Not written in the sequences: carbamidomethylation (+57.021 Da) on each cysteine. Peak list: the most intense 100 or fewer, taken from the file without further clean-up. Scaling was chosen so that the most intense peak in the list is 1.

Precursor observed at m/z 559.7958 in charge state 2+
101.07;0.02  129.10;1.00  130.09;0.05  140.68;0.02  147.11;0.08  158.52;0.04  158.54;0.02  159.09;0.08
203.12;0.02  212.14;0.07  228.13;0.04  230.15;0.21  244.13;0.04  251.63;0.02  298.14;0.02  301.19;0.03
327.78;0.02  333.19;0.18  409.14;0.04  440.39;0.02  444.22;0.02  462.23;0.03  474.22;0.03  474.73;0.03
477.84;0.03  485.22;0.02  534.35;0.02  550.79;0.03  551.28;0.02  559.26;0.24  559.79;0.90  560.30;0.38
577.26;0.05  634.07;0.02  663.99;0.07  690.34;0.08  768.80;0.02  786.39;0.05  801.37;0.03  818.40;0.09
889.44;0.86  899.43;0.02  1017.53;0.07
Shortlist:
1. TKAQLDEWK, 99%
Modifications: none
Chemical formula: C50H79N13O16
Monoisotopic mass: 1117.5768 Da
Precursor error: +0.2 ppm
Explained intensity: 77%
From protein: RNA-binding protein 25 (RBM25, P49756)
Protein positions: 165-173
Species: Homo sapiens
Neutral mass: 1117.577 Da
Interpreted peaks: y1+ at 147.11 | y2+ at 333.19 | y3+ at 462.23 | y4+ at 577.26 | y5+ at 690.34 | y6+ at 818.40 | y7+ at 889.44 | y8+ at 1017.53 | b2+ at 230.15 | b3+ at 301.19 | b7+ at 786.39 | y1-H2O+ at 129.10 | y1-NH3+ at 130.09 | y3-H2O+ at 444.22 | y6-NH3+ at 801.37 | b2-H2O+ at 212.14 | p-H2O++ at 550.79 | p-NH3++ at 551.28 | p++ at 559.79 | imm Q at 101.07 | imm W at 159.09

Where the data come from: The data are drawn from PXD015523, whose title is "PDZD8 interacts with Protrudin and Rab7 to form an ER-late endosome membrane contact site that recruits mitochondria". The sample under study is from Homo sapiens. The study identifies interaction partners of the ER protein PDZD8 and of Protrudin (ZFYVE27) to characterise an ER–late endosome membrane contact site. Endogenous proteins were immunoprecipitated from crosslinked HCT116 cells with anti-PDZD8 or anti-Protrudin antibodies, or without antibody as control, in three biological replicates each, and analysed by label-free mass spectrometry. The sample: strain: HCT116; material: cells; treatment: DSP crosslinking; extract: immunoprecipitation, on-bead tryptic digest. Protease for the digest: trypsin. Spectrometer: Q Exactive Plus. The peak lists were processed by MaxQuant, which moves fragments of known charge to their 1+ m/z.